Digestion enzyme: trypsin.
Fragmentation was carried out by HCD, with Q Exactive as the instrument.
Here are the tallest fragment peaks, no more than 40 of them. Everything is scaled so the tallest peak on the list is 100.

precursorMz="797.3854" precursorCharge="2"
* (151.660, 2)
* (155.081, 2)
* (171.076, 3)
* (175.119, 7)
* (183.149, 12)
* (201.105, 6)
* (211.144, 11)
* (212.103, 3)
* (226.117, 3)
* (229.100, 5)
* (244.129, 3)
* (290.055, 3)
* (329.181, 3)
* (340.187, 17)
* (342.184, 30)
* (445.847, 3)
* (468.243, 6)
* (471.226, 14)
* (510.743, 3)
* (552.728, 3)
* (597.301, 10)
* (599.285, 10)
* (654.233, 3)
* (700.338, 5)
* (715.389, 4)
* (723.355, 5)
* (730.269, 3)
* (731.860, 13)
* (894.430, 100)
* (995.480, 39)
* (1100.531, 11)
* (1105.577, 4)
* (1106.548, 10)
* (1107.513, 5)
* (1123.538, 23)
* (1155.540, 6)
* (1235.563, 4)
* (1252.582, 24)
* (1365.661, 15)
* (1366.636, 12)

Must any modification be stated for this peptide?
None to report.

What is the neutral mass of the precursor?
Neutral mass = 2 × (m/z − 1.00728) = 1592.756 Da.

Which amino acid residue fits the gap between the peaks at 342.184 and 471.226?
The spacing comes out at 129.042. That corresponds to glutamate (E), residue mass 129.043.

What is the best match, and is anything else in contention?
MPLEQTPAESTAYR
Probability: 99%

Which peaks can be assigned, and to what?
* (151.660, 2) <?>
* (155.081, 2) <?>
* (171.076, 3) <?>
* (175.119, 7) <y1>
* (183.149, 12) <int. PL-CO>
* (201.105, 6) <a2>
* (211.144, 11) <int. PL>
* (212.103, 3) <?>
* (226.117, 3) <?>
* (229.100, 5) <b2>
* (244.129, 3) <?>
* (290.055, 3) <?>
* (329.181, 3) <?>
* (340.187, 17) <int. PLE>
* (342.184, 30) <b3>
* (445.847, 3) <?>
* (468.243, 6) <int. PLEQ>
* (471.226, 14) <b4>
* (510.743, 3) <?>
* (552.728, 3) <?>
* (597.301, 10) <y5>
* (599.285, 10) <b5>
* (654.233, 3) <?>
* (700.338, 5) <b6>
* (715.389, 4) <?>
* (723.355, 5) <y13-NH3^2>
* (730.269, 3) <?>
* (731.860, 13) <y13^2>
* (894.430, 100) <y8>
* (995.480, 39) <y9>
* (1100.531, 11) <?>
* (1105.577, 4) <?>
* (1106.548, 10) <?>
* (1107.513, 5) <?>
* (1123.538, 23) <y10>
* (1155.540, 6) <?>
* (1235.563, 4) <?>
* (1252.582, 24) <y11>
* (1365.661, 15) <y12>
* (1366.636, 12) <?>

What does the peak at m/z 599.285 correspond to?
m/z 599.285 = b5; the first 5 residues (MPLEQ), charge 1+.

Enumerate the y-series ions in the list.
y1, y5, y8, y9, y10, y11, y12 and y13.

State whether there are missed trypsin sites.
Count: 0.

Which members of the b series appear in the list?
b2, b3, b4, b5 and b6.